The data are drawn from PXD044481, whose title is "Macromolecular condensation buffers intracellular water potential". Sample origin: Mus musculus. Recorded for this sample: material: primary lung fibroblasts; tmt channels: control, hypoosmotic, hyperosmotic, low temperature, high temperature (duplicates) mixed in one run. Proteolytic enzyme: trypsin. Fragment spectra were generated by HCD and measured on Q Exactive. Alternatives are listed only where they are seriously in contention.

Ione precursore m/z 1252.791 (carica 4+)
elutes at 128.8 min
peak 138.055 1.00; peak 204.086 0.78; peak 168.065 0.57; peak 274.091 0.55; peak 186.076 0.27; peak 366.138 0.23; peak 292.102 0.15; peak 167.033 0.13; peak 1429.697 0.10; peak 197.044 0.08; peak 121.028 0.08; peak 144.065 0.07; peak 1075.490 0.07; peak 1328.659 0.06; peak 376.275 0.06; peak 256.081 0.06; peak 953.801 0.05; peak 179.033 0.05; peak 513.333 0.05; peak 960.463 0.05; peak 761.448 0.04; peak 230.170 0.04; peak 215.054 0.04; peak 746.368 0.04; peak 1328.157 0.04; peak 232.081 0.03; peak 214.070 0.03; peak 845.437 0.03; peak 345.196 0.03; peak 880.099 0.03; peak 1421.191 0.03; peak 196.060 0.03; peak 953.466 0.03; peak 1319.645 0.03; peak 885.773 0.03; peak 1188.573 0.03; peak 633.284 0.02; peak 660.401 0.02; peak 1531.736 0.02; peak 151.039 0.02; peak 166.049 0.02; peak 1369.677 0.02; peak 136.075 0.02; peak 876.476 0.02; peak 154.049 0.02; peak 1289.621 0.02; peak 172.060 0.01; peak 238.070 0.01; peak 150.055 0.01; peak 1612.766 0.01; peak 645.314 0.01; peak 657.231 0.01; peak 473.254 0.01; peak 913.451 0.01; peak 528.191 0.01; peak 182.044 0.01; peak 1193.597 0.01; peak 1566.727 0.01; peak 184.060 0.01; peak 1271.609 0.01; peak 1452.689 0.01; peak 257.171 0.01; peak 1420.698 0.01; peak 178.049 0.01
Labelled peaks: y1 (376.275) | y2 (513.333) | y2(2+) (257.171) | y3 (660.401) | y4 (761.448) | y5 (876.476) | b1 (345.196) | b2 (473.254) | b3 (633.284) | b4 (746.368) | b5 (845.437) | b6 (960.463) | b7 (1075.490) | b8 (1188.573) | b9 (1289.621) | b10 (1452.689) | b11 (1566.727) | b9-H2O (1271.609) | HexNAc fragment oxonium (138.055) | HexNAc fragment oxonium (144.065) | HexNAc-2H2O oxonium (168.065) | HexNAc-H2O oxonium (186.076) | HexNAc oxonium (204.086) | HexHexNAc oxonium (366.138) | Hex2HexNAc oxonium (528.191) | Y0(3+) (885.773) | Y1(3+) (953.466) | Y0(2+) (1328.157) | Y1(2+) (1429.697) | immonium Y (136.075) | whole tag (230.170) | Y1(3+) M+1 (953.801) | Y0(2+) M+1 (1328.659)
Leading candidate: (+229.16)-DQC(+57.02)IVDDITYNVNDTFHK(+229.16) carrying about 2353 Da of N-glycan of unsettled composition
Confidence: high, 90%
Alternatives: none in contention
Observed mass: 5007.135 Da